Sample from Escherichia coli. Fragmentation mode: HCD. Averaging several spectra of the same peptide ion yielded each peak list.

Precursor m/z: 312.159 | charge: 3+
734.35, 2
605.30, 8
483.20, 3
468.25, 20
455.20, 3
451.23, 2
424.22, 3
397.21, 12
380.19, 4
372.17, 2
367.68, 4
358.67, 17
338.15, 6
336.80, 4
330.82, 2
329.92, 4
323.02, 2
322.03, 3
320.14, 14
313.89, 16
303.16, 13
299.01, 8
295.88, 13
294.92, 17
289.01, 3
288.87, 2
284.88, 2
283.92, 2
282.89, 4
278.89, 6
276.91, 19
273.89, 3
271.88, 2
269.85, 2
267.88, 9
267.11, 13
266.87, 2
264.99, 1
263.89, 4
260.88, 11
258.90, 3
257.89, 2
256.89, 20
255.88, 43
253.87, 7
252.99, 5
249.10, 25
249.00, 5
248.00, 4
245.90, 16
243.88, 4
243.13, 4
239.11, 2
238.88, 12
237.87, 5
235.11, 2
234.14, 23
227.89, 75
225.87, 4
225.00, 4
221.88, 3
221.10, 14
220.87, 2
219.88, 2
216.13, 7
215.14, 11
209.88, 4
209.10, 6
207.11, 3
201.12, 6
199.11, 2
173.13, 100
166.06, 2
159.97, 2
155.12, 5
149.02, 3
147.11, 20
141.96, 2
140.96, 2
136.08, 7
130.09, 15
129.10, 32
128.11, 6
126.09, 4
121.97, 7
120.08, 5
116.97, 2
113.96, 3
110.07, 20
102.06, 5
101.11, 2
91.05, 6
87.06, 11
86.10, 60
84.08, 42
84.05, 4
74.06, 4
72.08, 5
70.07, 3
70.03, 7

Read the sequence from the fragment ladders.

The precursor ion (m/z 312.159, charge 3+) has a neutral mass of 933.455 Da.

For the y series, read from the C-terminus and start from water plus a proton (19.018):
y1 147.11: +128.09 = K
y2 234.14: +87.03 = S
y3 397.21: +163.07 = Y
y4 468.25: +71.04 = A
y5 605.30: +137.05 = H
y6 734.35: +129.05 = E
The whole peptide (MH+) lies 200.11 above the last y ion, matching a gap that may be L/I + S, or T + V (this step gives no order)

Together the steps give [200.11]EHAYSK, with each open stretch written as its mass.

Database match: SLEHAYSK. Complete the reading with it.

Gap 200.11 -> SL (200.116)
Its calculated mass is 933.456 Da, and the precursor gives 933.455.

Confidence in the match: 0.99
Annotated peaks:
147.11  y(1)
74.06  y(1)++
234.14  y(2)
397.21  y(3)
199.11  y(3)++
468.25  y(4)
605.30  y(5)
303.16  y(5)++
734.35  y(6)
367.68  y(6)++
424.22  y(7)++
201.12  b(2)
129.10  y(1)-H2O
130.09  y(1)-NH3
216.13  y(2)-H2O
358.67  y(6)-H2O++
173.13  a(2)
320.14  internal EHA-H2O
338.15  internal EHA
372.17  internal HAY
380.19  internal LEH
451.23  internal LEHA
84.05  imm E-H2O
84.08  imm K-NH3
86.10  imm L/I
101.11  imm K
102.06  imm E
110.07  imm H
136.08  imm Y